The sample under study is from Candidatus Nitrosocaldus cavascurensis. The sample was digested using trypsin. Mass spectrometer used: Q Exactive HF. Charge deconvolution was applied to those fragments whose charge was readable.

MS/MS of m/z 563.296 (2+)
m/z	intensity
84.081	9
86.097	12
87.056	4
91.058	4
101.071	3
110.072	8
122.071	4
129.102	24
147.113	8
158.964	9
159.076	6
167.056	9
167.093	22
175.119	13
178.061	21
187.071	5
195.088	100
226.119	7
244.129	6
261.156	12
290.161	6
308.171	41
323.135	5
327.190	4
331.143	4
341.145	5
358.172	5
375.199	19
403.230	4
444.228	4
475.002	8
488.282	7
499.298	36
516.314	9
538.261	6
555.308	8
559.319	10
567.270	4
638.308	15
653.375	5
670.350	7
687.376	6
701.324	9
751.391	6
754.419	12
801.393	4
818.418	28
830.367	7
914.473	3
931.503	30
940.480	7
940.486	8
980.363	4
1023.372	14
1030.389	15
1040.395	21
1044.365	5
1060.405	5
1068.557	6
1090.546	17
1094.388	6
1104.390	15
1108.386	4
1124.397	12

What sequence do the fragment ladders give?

The precursor m/z of 563.296 at charge 2+ translates to a neutral mass of 1124.577 Da.

The y-ion series, read from the C-terminus, with a start of 19.018 (water plus a proton):
y1 147.113: +128.095 = K
y2 261.156: +114.043 = N
y3 375.199: +114.043 = N
y4 488.282: +113.083 = L/I
y5 559.319: +71.037 = A
y6 687.376: +128.057 = Q
y7 818.418: +131.042 = M
y8 931.503: +113.085 = L/I
y9 1068.557: +137.054 = H
From the last y ion up to MH+: 57.03 = G

The b ions, taken from the N-terminus, build up from a proton (1.007):
b2 195.088: +194.081 = a gap that may be G + H (this step gives no order)
b3 308.171: +113.083 = L/I
b5 567.270: +259.099 = a gap that may be C + R, or M + Q (this step gives no order)
b6 638.308: +71.038 = A
b7 751.391: +113.083 = L/I
Step from the final b ion to the whole peptide (MH+ - H2O): 356.18 = a gap of unknown composition

The matching peptide is GHLMQALNNK; 1124.576 Da is its calculated mass. Telling L from I takes more than these masses.

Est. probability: 99%
Fragment assignments: 195.09 is b2 | 308.17 is b3 | 931.50 is y8 | 818.42 is y7 | 129.10 is y1-H2O | 167.09 is a2 | 375.20 is y3 | 638.31 is b6 | 86.10 is L/I immonium | 261.16 is y2 | 559.32 is y5 | 84.08 is K-NH3 immonium | 147.11 is y1 | 110.07 is H immonium | 488.28 is y4 | 670.35 is y6-NH3 | 687.38 is y6 | 1068.56 is y9 | 244.13 is y2-NH3 | 290.16 is b3-H2O | 751.39 is b7 | 358.17 is y3-NH3 | 801.39 is y7-NH3 | 444.23 is int LMQA | 331.14 is int MQA | 87.06 is N immonium | 567.27 is b5 | 914.47 is y8-NH3 | 101.07 is Q immonium